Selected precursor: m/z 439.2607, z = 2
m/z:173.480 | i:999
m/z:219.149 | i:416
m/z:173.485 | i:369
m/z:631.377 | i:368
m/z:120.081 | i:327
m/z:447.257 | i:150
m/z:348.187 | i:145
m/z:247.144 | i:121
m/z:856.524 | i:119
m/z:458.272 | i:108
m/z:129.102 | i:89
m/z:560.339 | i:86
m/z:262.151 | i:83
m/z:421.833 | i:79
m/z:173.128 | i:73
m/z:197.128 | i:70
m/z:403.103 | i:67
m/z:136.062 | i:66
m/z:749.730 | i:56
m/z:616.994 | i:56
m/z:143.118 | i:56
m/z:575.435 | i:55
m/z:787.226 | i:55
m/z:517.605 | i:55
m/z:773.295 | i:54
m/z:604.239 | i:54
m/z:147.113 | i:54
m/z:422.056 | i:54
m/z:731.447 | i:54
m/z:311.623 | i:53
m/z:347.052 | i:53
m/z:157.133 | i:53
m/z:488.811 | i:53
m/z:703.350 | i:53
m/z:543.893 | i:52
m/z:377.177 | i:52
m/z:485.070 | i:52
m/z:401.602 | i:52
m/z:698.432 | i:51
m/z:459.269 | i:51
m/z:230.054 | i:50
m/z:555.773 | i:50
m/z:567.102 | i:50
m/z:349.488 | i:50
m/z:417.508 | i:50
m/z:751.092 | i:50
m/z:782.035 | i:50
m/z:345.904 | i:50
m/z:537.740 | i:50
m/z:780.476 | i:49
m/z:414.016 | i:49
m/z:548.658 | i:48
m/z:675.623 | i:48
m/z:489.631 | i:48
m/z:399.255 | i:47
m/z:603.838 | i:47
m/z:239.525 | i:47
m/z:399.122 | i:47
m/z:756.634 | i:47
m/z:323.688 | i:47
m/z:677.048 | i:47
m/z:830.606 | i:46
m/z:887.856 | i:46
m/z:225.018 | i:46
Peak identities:
147.113 y_1+
348.187 y_4+
447.257 y_5+
560.339 y_6+
631.377 y_7+
247.144 b_2+
129.102 y_1-H2O+
219.149 a_2+
120.081 immonium F
Best match: FVAIVGGSK (prob. 0.99)
PTMs: none
Chemical formula: C41H68N10O11
Theoretical neutral mass: 876.5069 Da
Error: -0.1 ppm
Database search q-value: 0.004

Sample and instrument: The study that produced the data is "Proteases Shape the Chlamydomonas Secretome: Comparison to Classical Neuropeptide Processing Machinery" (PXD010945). The sample analysed here came from Chlamydomonas reinhardtii. The sample: material: soluble secretome of mating gametes; extract: SDS-PAGE gel slice, tryptic digest. Cleaved with trypsin. Acquired on Orbitrap Fusion with HCD.